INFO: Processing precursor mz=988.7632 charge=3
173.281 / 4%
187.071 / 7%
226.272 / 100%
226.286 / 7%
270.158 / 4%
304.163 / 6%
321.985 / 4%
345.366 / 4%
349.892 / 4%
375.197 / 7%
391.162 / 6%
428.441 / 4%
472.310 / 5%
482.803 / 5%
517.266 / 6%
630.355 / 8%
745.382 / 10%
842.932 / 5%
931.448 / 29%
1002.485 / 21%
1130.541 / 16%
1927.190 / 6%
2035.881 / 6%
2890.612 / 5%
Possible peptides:
1. GADGSEFVGEGADGAAAADGEGAAGEDLAAAER (90%)
Formula: C119H182N36O53
Precursor error: +0.8 ppm
Explained intensity: 37%
Bonds covered: 8 of 32
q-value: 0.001
Observed mass: 2963.268 Da
Peak annotations: y9 at 931.448, y10 at 1002.485, y12 at 1130.541, y7 at 745.382, y6 at 630.355, y3 at 375.197, y2 at 304.163, y5 at 517.266

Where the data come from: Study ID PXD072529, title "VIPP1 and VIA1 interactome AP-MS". Species listed for the study: Synechocystis sp. PCC 6803 and Chlamydomonas reinhardtii. Conditions of this sample: extract: co-immunoprecipitation eluate, in-gel trypsin digest. Proteins were proteolysed with trypsin. The method of fragmentation was HCD.